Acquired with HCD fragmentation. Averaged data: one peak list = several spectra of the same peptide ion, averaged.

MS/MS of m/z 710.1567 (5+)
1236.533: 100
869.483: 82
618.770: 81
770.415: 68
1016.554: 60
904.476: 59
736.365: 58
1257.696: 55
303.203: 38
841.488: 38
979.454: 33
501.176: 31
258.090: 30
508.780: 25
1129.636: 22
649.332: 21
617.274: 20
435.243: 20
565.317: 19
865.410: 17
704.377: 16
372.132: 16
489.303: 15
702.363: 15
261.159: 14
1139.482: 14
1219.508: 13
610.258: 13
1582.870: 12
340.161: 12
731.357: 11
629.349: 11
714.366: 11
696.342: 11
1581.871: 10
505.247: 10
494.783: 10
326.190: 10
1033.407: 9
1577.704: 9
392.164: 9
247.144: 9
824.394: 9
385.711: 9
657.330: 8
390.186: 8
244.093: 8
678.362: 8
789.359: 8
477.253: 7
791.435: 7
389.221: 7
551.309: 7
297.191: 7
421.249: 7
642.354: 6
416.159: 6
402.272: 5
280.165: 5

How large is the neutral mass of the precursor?
The neutral mass is 3545.747 Da, from (m/z − 1.00728) × 5.

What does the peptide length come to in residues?
Residues: 31.

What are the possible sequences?
LIRDSGQVFLQPLNPQYPMIPC(cam)NESC(cam)SVVGK
Probability correct: 99%
Not ruled out: -

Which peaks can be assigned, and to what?
244.093 = int. NE, 247.144 = int. VF, 258.090 = int. PC(cam), 261.159 = int. FL, 303.203 = y3, 340.161 = int. NPQ, 372.132 = int. PC(cam)N, 385.711 = b7++, 389.221 = int. FLQ, 392.164 = int. YPM, 402.272 = y4, 435.243 = b8++, 489.303 = y5, 501.176 = int. PC(cam)NE, 505.247 = int. YPMI, 508.780 = b9++, 565.317 = b10++, 610.258 = y11-NH3++, 617.274 = int. PQYPM, 618.770 = y11++, 629.349 = b11++, 642.354 = b6, 649.332 = y6, 736.365 = y7, 770.415 = b7, 789.359 = y14++, 791.435 = b14++, 841.488 = a8, 865.410 = y8, 869.483 = b8, 979.454 = y9, 1016.554 = b9, 1129.636 = b10, 1139.482 = y10, 1219.508 = y11-NH3, 1236.533 = y11, 1257.696 = b11, 1577.704 = y14, 1581.871 = b14, 1582.870 = b14 13C

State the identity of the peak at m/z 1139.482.
The ion observed at m/z 1139.482 is y10. It represents the last 10 residues (CNESCSVVGK), charge 1+.